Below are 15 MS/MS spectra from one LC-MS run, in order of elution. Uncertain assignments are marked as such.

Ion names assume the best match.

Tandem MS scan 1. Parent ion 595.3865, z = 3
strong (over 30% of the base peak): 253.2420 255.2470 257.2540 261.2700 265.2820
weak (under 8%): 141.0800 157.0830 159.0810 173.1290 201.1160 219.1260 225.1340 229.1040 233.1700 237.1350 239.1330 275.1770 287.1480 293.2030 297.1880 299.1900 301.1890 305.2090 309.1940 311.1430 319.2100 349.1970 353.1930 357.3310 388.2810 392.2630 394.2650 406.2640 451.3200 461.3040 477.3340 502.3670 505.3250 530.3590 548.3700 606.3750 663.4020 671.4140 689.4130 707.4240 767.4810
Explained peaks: 406.2640 = b1, 451.3200 = y1, 477.3340 = a2, 505.3250 = b2, 530.3590 = y2-H2O, 548.3700 = y2, 606.3750 = b3, 689.4130 = b4-H2O, 707.4240 = b4
Candidates, best first:
- [+304.2071]-TVTTPK[+304.2071]PK[+304.2071] | highly likely

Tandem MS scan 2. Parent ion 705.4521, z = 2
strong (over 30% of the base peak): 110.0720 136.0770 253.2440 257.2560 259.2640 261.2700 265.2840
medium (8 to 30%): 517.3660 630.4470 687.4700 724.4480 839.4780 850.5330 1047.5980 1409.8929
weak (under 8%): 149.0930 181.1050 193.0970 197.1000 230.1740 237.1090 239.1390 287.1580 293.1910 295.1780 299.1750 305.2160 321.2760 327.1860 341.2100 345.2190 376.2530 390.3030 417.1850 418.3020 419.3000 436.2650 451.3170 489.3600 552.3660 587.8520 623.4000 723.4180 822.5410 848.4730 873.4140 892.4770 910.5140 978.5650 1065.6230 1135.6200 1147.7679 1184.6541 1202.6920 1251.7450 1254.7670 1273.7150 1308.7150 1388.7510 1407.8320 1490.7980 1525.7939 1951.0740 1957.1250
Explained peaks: 305.2160 = whole tag, 376.2530 = b1, 451.3170 = y1, 687.4700 = b4, 723.4180 = y5, 1409.8929 = prec
Candidates, best first:
- [+304.2071]-AVVLSGAGK[+304.2071] | about even
Probable co-eluting peptide: [+304.2071]-IVIGYQSHADTATK[+304.2071] [z=3] - 517.3660 = b2, 552.3660 = y2, 623.4000 = y3, 630.4470 = b3, 724.4480 = y4, 839.4780 = y5, 850.5330 = b5, 910.5140 = y6, 1065.6230 = b7, 1202.6920 = b8, 1273.7150 = b9, 1388.7510 = b10

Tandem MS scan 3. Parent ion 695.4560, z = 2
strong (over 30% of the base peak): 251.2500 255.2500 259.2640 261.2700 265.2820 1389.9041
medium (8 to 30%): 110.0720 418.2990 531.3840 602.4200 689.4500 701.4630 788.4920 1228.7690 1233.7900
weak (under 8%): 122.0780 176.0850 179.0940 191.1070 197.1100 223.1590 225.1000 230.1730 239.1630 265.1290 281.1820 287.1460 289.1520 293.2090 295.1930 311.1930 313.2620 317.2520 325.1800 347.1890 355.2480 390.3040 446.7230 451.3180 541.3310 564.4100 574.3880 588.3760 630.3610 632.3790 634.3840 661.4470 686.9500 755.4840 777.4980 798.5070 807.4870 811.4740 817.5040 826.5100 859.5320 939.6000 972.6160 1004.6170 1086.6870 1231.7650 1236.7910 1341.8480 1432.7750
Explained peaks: 110.0720 = immonium H, 390.3040 = a1, 418.2990 = b1, 451.3180 = y1, 531.3840 = b2, 564.4100 = y2, 602.4200 = b3, 686.9500 = prec-NH3^2+, 689.4500 = b4, 701.4630 = y3, 788.4920 = y4, 826.5100 = b5, 859.5320 = y5, 939.6000 = b6, 972.6160 = y6, 1389.9041 = prec
Candidates, best first:
- [+304.2071]-LLASHLK[+304.2071] | highly likely

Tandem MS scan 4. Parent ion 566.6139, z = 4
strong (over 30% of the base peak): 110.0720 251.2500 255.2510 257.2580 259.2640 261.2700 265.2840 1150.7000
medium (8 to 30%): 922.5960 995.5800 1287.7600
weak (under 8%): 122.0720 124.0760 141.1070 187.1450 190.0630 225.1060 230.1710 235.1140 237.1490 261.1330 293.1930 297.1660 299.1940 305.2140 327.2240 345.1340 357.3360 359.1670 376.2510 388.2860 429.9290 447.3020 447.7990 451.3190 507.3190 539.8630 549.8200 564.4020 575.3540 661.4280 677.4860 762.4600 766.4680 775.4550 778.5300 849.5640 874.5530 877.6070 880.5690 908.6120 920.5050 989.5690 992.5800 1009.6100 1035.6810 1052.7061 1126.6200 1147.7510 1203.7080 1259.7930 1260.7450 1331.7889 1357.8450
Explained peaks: 110.0720 = immonium H, 305.2140 = whole tag, 376.2510 = b1, 429.9290 = b6^3+, 451.3190 = y1, 564.4020 = y2, 677.4860 = y3, 778.5300 = y4, 877.6070 = y5, 922.5960 = b3, 1035.6810 = b4, 1150.7000 = b5, 1287.7600 = b6
Candidates, best first:
- [+304.2071]-ANK[+304.2071]LDHVVTIIK[+304.2071] | almost certain

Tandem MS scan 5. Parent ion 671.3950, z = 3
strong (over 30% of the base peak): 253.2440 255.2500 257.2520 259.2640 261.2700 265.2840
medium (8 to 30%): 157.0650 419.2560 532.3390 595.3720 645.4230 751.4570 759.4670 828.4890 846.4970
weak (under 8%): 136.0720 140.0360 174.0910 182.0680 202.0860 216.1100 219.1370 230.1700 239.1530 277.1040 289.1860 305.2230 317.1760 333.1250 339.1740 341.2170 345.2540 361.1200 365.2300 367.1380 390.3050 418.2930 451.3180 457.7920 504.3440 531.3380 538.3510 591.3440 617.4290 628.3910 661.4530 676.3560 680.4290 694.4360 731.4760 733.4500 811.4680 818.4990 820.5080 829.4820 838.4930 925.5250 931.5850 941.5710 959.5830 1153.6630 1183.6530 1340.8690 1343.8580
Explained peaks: 289.1860 = y3-H2O^2+, 341.2170 = int(LLN), 419.2560 = b1, 451.3180 = y1, 504.3440 = a2, 532.3390 = b2, 538.3510 = y2, 595.3720 = y3, 617.4290 = a3, 628.3910 = b3-NH3, 645.4230 = b3, 694.4360 = y4, 731.4760 = a4, 733.4500 = y5-H2O, 751.4570 = y5, 759.4670 = b4, 818.4990 = a5, 828.4890 = b5-H2O, 838.4930 = y6, 846.4970 = b5, 925.5250 = y7, 931.5850 = a6, 941.5710 = b6-H2O, 959.5830 = b6
Candidates, best first:
- [+304.2071]-NLLNSLQSSGVGSK[+304.2071] | almost certain

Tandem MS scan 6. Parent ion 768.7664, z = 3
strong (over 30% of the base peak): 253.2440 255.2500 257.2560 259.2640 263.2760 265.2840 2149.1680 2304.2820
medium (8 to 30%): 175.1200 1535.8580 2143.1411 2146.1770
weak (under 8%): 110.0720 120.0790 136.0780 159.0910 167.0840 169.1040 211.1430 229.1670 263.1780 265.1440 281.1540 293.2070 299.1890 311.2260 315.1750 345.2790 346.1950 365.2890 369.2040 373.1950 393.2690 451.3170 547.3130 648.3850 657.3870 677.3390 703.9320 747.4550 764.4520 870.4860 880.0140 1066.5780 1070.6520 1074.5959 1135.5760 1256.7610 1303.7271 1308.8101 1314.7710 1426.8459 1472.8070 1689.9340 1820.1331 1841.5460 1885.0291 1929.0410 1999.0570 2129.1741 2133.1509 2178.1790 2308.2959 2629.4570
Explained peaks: 120.0790 = immonium F, 175.1200 = y1, 547.3130 = y4, 648.3850 = b7-H2O^2+, 657.3870 = b7^2+, 764.4520 = b9^2+, 870.4860 = b11-H2O^2+, 1070.6520 = b4, 1135.5760 = y10, 1256.7610 = b6, 1426.8459 = b8, 1929.0410 = y14, 1999.0570 = b13-H2O, 2304.2820 = prec
Candidates, best first:
- [+304.2071]-AK[+304.2071]FDVSGLTTEQMLR | highly likely

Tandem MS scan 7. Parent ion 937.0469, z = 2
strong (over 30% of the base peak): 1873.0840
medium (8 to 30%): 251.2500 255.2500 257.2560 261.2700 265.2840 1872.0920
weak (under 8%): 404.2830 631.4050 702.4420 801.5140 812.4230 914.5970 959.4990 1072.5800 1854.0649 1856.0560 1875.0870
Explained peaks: 404.2830 = b1, 631.4050 = b3, 702.4420 = b4, 801.5140 = b5, 812.4230 = y5, 914.5970 = b6, 959.4990 = y6, 1072.5800 = y7, 1873.0840 = prec
Candidates, best first:
- [+304.2071]-VVQAVIFSC[+57.0215]GGK[+304.2071] | highly likely

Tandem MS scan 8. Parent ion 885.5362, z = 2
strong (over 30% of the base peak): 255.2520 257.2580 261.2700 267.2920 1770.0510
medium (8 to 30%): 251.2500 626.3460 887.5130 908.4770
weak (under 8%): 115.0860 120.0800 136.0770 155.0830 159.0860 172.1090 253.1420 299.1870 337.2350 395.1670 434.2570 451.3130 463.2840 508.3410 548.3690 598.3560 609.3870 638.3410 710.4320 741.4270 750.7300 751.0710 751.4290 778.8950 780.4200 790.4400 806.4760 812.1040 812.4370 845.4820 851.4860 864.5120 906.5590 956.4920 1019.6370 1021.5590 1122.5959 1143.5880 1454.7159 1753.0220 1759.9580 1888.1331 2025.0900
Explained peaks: 120.0800 = immonium F, 434.2570 = b1, 451.3130 = y1, 508.3410 = y2, 609.3870 = y3, 638.3410 = b3, 710.4320 = y4, 751.4290 = b4, 864.5120 = b5, 906.5590 = y6, 1019.6370 = y7, 1770.0510 = prec
Candidates, best first:
- [+304.2071]-EFGILPVTTGK[+304.2071] | highly likely

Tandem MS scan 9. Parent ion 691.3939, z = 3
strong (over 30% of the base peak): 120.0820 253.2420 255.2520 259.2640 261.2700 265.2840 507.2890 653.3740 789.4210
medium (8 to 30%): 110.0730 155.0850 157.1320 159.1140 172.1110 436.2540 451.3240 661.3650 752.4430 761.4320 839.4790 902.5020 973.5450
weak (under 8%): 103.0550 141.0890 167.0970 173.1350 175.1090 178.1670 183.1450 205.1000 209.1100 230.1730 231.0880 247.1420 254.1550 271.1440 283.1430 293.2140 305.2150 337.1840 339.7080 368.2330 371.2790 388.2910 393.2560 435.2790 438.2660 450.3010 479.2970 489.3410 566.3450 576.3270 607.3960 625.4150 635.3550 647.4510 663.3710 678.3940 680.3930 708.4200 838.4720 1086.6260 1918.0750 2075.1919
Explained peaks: 120.0820 = immonium F, 305.2150 = whole tag, 436.2540 = b1, 451.3240 = y1, 479.2970 = a2, 507.2890 = b2, 566.3450 = y2, 653.3740 = y3, 661.3650 = b4, 752.4430 = y4, 761.4320 = a5, 789.4210 = b5, 839.4790 = y5, 902.5020 = b6, 973.5450 = b7, 1086.6260 = b8
Candidates, best first:
- [+304.2071]-MAPGQLALFSVSDK[+304.2071] | almost certain

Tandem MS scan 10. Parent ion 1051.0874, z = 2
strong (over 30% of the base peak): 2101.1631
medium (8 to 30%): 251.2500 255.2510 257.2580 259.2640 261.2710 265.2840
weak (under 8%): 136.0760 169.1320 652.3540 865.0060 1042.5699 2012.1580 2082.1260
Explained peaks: 136.0760 = immonium Y, 652.3540 = b3, 1042.5699 = b6, 2101.1631 = prec
Candidates, best first:
- [+304.2071]-SPYNYLQVAYFK[+304.2071] | about even

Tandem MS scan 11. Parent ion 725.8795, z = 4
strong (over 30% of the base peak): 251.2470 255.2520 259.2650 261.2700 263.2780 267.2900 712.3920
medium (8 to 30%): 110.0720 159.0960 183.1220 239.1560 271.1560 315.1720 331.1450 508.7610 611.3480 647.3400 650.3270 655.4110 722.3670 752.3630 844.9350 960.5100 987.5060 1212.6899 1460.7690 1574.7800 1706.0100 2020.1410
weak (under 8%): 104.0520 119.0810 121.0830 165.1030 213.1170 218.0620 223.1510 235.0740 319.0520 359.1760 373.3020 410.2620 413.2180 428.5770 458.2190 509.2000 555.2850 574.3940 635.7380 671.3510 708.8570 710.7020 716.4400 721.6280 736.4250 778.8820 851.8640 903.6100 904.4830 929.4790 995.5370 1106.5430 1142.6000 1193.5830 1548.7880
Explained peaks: 104.0520 = immonium M, 110.0720 = immonium H, 611.3480 = y2, 650.3270 = b3, 671.3510 = b9-H2O^2+, 712.3920 = y3, 721.6280 = prec-NH3^4+, 722.3670 = b10-NH3^2+, 778.8820 = b11-H2O^2+, 929.4790 = b14^2+, 960.5100 = y14^2+, 1574.7800 = b11
Candidates, best first:
- [+304.2071]-TEDMISQLHTNLLGSMLTC[+57.0215]K[+304.2071] | highly likely

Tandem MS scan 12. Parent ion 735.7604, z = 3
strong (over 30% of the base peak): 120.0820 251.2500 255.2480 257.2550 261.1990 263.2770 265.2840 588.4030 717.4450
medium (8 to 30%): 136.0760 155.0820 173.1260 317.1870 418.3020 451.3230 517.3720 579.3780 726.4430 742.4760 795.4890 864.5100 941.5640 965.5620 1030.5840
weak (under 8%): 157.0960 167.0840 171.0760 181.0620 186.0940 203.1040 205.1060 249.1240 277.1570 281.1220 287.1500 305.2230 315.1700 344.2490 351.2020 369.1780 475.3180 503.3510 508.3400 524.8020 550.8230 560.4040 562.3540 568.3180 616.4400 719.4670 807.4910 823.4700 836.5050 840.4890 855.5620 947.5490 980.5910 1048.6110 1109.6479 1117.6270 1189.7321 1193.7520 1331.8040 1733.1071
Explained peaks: 120.0820 = immonium F, 136.0760 = immonium Y, 418.3020 = b1, 451.3230 = y1, 475.3180 = b2, 508.3400 = y2, 560.4040 = a3, 588.4030 = b3, 742.4760 = b5, 795.4890 = y5, 855.5620 = b6
Candidates, best first:
- [+304.2071]-LGLPGLSTFGYSLSGK[+304.2071] | almost certain
Probable co-eluting peptide: [+304.2071]-LVAEFTTSLTNFQK[+304.2071] [z=3] - 579.3780 = y2, 717.4450 = b4, 726.4430 = y3, 840.4890 = y4, 864.5100 = b5, 965.5620 = b6

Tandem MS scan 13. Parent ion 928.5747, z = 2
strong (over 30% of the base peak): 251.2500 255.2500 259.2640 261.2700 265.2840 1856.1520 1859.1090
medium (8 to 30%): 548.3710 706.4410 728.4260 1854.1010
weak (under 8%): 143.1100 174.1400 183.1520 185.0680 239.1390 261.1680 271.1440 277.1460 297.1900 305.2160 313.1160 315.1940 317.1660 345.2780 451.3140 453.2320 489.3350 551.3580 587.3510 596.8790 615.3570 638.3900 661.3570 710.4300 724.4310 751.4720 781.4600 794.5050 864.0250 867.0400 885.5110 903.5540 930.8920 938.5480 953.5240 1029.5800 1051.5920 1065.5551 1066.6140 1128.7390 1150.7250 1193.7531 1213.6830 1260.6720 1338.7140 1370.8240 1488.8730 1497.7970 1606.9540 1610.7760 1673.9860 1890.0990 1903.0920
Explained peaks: 305.2160 = whole tag, 451.3140 = y1, 587.3510 = a2, 615.3570 = b2, 706.4410 = y4, 710.4300 = b3-H2O, 728.4260 = b3, 1128.7390 = y8, 1150.7250 = b7, 1856.1520 = prec
Candidates, best first:
- [+304.2071]-FYLPILVPSAK[+304.2071] | highly likely

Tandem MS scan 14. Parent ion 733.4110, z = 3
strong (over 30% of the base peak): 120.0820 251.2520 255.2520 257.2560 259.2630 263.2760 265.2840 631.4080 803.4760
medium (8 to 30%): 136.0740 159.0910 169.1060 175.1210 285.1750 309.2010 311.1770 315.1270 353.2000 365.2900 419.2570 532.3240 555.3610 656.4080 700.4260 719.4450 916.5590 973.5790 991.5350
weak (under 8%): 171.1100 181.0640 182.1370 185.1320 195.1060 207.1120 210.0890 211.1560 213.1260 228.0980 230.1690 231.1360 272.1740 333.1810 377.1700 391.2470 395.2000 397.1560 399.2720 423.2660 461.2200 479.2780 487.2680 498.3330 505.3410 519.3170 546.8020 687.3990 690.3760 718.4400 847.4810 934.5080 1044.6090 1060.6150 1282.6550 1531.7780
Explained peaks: 120.0820 = immonium F, 175.1210 = y1, 272.1740 = y2, 419.2570 = b1, 498.3330 = y4, 555.3610 = y5, 631.4080 = b3, 656.4080 = y6, 700.4260 = b4-H2O, 718.4400 = b4, 803.4760 = y7, 847.4810 = b5, 916.5590 = y8, 934.5080 = b6, 973.5790 = y9, 991.5350 = b7, 1060.6150 = y10, 1282.6550 = b10
Candidates, best first:
- [+304.2071]-NIVSESGFSGLFTGLIPR | almost certain

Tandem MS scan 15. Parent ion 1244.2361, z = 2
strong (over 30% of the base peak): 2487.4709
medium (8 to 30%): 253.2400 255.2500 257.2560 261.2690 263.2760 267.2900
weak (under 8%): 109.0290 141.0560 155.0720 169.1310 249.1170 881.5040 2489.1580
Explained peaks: 881.5040 = b6, 2487.4709 = prec
Candidates, best first:
- [+304.2071]-TGAFSIPVIQIVYETLK[+304.2071] | about even

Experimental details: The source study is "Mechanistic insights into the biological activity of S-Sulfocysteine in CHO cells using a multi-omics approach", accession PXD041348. The sample was prepared from Cricetulus griseus. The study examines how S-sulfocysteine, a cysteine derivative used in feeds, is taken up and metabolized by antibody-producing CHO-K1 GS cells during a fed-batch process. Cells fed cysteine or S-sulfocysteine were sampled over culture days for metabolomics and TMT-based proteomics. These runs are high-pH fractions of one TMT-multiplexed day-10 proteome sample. The proteins underwent trypsin digestion. Spectrometer: timsTOF Pro.